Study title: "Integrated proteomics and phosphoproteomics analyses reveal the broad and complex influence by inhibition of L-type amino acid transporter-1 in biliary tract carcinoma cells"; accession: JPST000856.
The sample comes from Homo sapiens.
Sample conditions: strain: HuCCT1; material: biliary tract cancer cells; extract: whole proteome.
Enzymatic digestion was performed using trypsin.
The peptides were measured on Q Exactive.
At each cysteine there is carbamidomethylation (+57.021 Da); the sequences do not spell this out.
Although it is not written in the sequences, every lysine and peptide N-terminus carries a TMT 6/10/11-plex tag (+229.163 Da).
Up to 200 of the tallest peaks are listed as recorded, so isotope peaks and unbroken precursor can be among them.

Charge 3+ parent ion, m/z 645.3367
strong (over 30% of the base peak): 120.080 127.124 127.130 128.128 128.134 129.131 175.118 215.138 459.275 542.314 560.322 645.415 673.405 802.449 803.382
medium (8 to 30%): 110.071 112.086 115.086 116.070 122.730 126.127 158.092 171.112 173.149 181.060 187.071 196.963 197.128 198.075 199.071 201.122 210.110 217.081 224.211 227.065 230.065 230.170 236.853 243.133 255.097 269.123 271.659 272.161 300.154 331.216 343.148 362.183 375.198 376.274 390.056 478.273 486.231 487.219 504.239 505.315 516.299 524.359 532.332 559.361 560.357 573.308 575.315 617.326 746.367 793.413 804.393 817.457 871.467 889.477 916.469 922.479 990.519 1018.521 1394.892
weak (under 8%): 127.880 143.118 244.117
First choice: TQTLESELGELEAER, 99%
PTMs: only the fixed ones | Formula: C78[13C]4H137N20[15N]O32 | Error: +2.0 ppm | Share of listed intensity explained: 69% | Bond coverage: 13 of 14 | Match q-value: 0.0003 | Protein: Protein Daple (CCDC88C, Q9P219) | Location: 782-796 | Species: Homo sapiens | Measured neutral mass: 1932.988 Da | Order taken from the database: A13-E14
Matched peaks:
  175.118 y1 +R
  375.198 y3 +AE
  504.239 y4 +E
  617.326 y5 +L
  746.367 y6 +E
  803.382 y7 +G
  916.469 y8 +L
  331.216 b1 +T
  459.275 b2 +Q
  560.322 b3 +T
  673.405 b4 +L
  802.449 b5 +E
  889.477 b6 +S
  1018.521 b7 +E
  158.092 y1-NH3
  486.231 y4-H2O
  542.314 b3-H2O
  871.467 b6-H2O
  532.332 a3
  645.415 a4
  143.118 int. LG-CO
  171.112 int. LG
  187.071 int. GE
  197.128 int. TL-H2O
  199.071 int. ES-H2O
  215.138 int. TL
  217.081 int. ES
  243.133 int. LE
  300.154 int. ELG
  112.086 imm. R-NH3
  230.170 cleaved tag
  126.127 tag reporter
  127.124 tag reporter
  127.130 tag reporter
  128.128 tag reporter
  128.134 tag reporter
  129.131 tag reporter